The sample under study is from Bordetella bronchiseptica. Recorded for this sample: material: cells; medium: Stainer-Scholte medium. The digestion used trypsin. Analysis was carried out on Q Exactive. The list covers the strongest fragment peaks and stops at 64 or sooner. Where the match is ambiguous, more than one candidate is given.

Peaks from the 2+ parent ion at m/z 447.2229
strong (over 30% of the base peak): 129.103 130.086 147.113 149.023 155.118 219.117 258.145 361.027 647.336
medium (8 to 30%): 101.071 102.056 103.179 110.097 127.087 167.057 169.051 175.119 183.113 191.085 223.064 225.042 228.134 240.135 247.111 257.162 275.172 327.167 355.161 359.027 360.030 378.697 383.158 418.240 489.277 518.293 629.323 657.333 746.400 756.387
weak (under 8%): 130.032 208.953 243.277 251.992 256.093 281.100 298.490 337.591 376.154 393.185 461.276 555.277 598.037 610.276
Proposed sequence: M(+15.99)VEGSVQK [0.99]
Molecular formula: C36H64N10O14S
Intensity explained: 44%
Cleavages seen: 6 of 7
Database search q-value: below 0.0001
From protein: Elongation factor Ts (tsf, Q7WJ93)
Position in protein: 223-230
Measured neutral mass: 892.431 Da
Ions assigned: a2 219.117, y6 647.336, y1-H2O 129.103, y1 147.113, y2-NH3 258.145, y1-NH3 130.086, y5 518.293, y2-H2O 257.162, imm Q 101.071, y2 275.172, b2 247.111, imm E 102.056, y6-H2O 629.323, y7 746.400, b2-CH4SO 183.113, y4 461.276, b6-CH4SO 555.277, b3 376.154